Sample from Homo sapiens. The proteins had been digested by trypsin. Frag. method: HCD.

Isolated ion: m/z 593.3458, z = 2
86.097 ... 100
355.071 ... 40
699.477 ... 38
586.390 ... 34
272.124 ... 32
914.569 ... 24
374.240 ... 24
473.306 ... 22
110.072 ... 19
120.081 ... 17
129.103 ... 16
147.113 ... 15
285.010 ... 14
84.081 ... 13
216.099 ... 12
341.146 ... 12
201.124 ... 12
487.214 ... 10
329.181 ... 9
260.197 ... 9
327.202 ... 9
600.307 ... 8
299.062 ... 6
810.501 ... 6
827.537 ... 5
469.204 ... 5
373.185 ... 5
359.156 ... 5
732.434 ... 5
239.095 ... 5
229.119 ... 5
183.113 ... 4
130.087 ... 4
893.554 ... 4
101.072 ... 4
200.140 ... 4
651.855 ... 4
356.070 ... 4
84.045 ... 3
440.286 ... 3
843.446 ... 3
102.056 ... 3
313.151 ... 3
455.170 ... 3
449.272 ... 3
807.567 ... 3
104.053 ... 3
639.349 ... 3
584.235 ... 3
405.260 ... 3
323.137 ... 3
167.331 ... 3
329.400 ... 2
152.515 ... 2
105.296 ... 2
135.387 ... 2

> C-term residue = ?
K (lysine).

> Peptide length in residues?
10 amino acid residues.

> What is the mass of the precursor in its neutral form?
With 1.00728 as the proton mass, (m/z − 1.00728) × 2 = 1184.677 Da.

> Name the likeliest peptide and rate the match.
#1 [Carbamyl]-DLSQILVNIK - 0.99

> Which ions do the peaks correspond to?
immonium L/I at 86.10 | y6 at 699.48 | y5 at 586.39 | b2 at 272.12 | y8 at 914.57 | y3 at 374.24 | y4 at 473.31 | y1-H2O at 129.10 | y1 at 147.11 | immonium K-NH3 at 84.08 | int SQ at 216.10 | b3-H2O at 341.15 | int LS at 201.12 | b4 at 487.21 | int LSQ at 329.18 | y2 at 260.20 | int LVN at 327.20 | b5 at 600.31 | y7-NH3 at 810.50 | y7 at 827.54 | b4-H2O at 469.20 | b3 at 359.16 | int LS-H2O at 183.11 | y1-NH3 at 130.09 | immonium Q at 101.07 | immonium Q-NH3 at 84.05 | int ILVN at 440.29 | y8-NH3^2 at 449.27

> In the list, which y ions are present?
y1, y2, y3, y4, y5, y6, y7 and y8.

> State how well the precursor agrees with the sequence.
Theory gives m/z 593.3455; the error is then +0.5 ppm.

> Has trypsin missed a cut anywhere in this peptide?
None were missed.